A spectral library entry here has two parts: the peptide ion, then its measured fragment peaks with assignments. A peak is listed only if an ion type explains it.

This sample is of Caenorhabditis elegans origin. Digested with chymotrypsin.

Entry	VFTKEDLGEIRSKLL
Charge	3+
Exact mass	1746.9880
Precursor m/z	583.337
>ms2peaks
(219.149;100) (a2)
(1272.718;99) (y11)
(915.565;85) (y8)
(1501.860;67) (y13)
(1400.814;61) (y12)
(1028.649;46) (y9)
(729.498;46) (y6)
(1143.675;44) (y10)
(247.144;42) (b2)
(1503.822;34) (b13)
(897.554;24) (y8-H2O)
(514.829;19) (y9(2+))
(355.271;19) (y3-H2O)
(474.220;18) (TKED internal)
(1616.902;18) (b14)
(245.186;15) (y2)
(858.541;15) (y7)
(485.321;15) (IRSK internal)
(501.293;14) (y13(3+))
(720.360;13) (b6)
(616.415;13) (y5)
Estimated confidence: near certain, 99%

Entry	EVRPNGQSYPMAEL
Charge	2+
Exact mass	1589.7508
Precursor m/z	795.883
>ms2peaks
(1003.496;100) (a9)
(1031.491;69) (b9)
(243.134;43) (y2-H2O)
(300.138;37) (PMA internal)
(868.429;33) (b8)
(850.418;28) (b8-H2O)
(1231.589;26) (a11)
(136.076;26) (immonium Y)
(429.181;23) (PMAE internal)
(560.276;18) (y5)
(1302.627;18) (a12)
(1013.481;15) (b9-H2O)
(840.435;14) (a8)
(385.220;14) (b3)
(1259.588;13) (b11)
(781.397;9) (b7)
(1330.621;7) (b12)
(201.124;6) (a2)
(753.401;6) (a7)
(255.110;6) (GQS-H2O internal)
(332.128;6) (MAE internal)
(261.145;4) (y2)
(1128.543;4) (b10)
(397.182;4) (PNGQ internal)
(332.182;4) (y3)
(273.119;3) (GQS internal)
Estimated confidence: near certain, 99%

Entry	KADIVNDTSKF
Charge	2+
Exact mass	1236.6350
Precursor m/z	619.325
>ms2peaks
(294.182;100) (y2)
(315.167;73) (b3)
(1109.544;67) (y10)
(810.398;66) (y7)
(756.388;66) (b7)
(428.251;61) (b4)
(711.330;60) (y6)
(1038.509;60) (y9)
(527.319;60) (b5)
(400.256;57) (a4)
(944.466;50) (b9)
(482.262;47) (y4)
(381.214;43) (y3)
(300.156;42) (ADI internal)
(499.325;42) (a5)
(200.140;41) (b2)
(297.156;35) (b3-H2O)
(926.456;34) (b9-H2O)
(923.481;33) (y8)
(329.146;32) (VND internal)
(857.435;30) (b8)
(120.081;27) (immonium F)
(277.155;25) (y2-NH3)
(597.289;24) (y5)
(166.087;23) (y1)
(641.361;21) (b6)
(313.115;21) (NDT-H2O internal)
(430.194;19) (VNDT internal)
(411.225;19) (b4-NH3)
(839.424;19) (b8-H2O)
(317.183;19) (TSK internal)
(331.125;19) (NDT internal)
(182.129;18) (b2-H2O)
(328.187;16) (DIV internal)
(624.335;16) (b6-NH3)
(829.439;15) (a8)
(739.364;15) (b7-NH3)
Estimated confidence: near certain, 99%

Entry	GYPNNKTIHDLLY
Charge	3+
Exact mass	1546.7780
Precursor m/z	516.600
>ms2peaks
(193.097;100) (a2)
(136.076;85) (immonium Y)
(182.081;37) (y1)
(1140.545;11) (b10)
(221.093;10) (b2)
(366.178;7) (IHD internal)
(326.147;7) (PNN internal)
(479.263;6) (IHDL internal)
(295.166;6) (y2)
(668.374;5) (PNNKTI internal)
(467.225;3) (TIHD internal)
(660.337;3) (y5)
(555.289;3) (PNNKT internal)
(1225.634;2) (a11)
(1253.628;2) (b11)
(888.457;2) (b8)
(1116.602;2) (y9)
Estimated confidence: near certain, 99%

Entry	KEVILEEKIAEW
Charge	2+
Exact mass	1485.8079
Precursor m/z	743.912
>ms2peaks
(240.135;100) (b2-H2O)
(258.145;73) (b2)
(205.098;67) (y1)
(357.214;53) (b3)
(841.470;52) (b7)
(316.130;45) (y2-H2O)
(159.092;38) (immonium W)
(339.204;38) (b3-H2O)
(500.273;35) (LEEK internal)
(470.298;35) (b4)
(442.301;30) (a4)
(1017.534;30) (y8)
(314.171;28) (IAE internal)
(1064.628;25) (b9-H2O)
(969.566;25) (b8)
(1130.612;22) (y9)
(1082.642;22) (b9)
(1229.671;22) (y10)
(583.384;19) (b5)
Estimated confidence: near certain, 99%

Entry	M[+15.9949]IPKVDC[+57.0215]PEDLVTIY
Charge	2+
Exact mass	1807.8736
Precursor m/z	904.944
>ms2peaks
(233.132;100) (a2)
(1201.524;48) (b10)
(1137.530;28) (b10-CH4SO)
(261.127;28) (b2)
(600.282;27) (PKVDC[+57.0215] internal)
(342.130;23) (PED internal)
(860.403;22) (b7)
(295.166;10) (y2)
(440.250;7) (PKVD internal)
(1496.718;6) (b13-H2O)
(700.372;6) (b6)
(502.161;5) (DC[+57.0215]PE internal)
(796.399;5) (b7-CH4SO)
(1314.618;5) (b11)
(455.213;4) (PEDL internal)
(585.341;4) (b5)
(429.236;4) (DLVT internal)
(182.081;4) (y1)
(325.224;3) (PKV internal)
Estimated confidence: near certain, 99%